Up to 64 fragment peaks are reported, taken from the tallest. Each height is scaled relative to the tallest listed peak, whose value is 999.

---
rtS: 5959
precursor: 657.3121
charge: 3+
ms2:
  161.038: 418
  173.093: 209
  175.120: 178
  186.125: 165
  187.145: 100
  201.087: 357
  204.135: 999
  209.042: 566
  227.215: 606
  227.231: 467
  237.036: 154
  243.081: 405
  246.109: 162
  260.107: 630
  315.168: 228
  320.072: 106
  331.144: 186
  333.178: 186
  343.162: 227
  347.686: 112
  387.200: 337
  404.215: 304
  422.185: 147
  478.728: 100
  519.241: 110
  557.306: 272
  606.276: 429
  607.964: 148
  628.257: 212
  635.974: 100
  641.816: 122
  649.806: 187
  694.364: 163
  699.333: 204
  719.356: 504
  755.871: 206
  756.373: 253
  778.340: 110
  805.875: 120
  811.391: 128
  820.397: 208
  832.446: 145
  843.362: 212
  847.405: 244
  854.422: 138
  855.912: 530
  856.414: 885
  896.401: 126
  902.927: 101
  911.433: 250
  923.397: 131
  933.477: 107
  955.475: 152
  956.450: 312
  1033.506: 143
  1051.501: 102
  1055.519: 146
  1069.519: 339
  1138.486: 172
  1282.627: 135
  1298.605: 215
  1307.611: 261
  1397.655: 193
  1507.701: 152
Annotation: nothing assigned
Peptide matches: no confident match

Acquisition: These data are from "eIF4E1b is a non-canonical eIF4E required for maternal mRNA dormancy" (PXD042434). The sample under study is from Danio rerio. Protein cleavage by trypsin. Fragment ions were generated by HCD.